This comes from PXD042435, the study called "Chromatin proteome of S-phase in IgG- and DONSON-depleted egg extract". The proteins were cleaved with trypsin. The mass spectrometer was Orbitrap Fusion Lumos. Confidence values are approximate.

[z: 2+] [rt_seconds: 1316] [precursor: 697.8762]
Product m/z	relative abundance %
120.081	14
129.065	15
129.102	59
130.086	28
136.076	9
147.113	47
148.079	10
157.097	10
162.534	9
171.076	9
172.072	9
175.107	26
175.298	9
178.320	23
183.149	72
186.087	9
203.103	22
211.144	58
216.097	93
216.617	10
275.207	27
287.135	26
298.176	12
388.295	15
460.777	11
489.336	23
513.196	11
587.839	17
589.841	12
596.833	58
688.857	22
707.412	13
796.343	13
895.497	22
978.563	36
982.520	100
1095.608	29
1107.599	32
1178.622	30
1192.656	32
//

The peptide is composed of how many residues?
A total of 13 residues.

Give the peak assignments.
  147.113 y1+
  707.412 y6+
  895.497 y8+
  982.520 y9+
  1095.608 y10+
  1192.656 y11+
  596.833 y11++
  203.103 b2+
  129.102 y1-H2O+
  130.086 y1-NH3+
  175.107 a2+
  298.176 int(PLS)
  120.081 imm F

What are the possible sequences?
TTPLSTSSNFLVK, 0.90
Probably mixed in: TNAENEFVTIKK (2+), giving b2+ 216.097, y2+ 275.207, b3+ 287.135, y3+ 388.295, y4+ 489.336, y8+ 978.563, y9+ 1107.599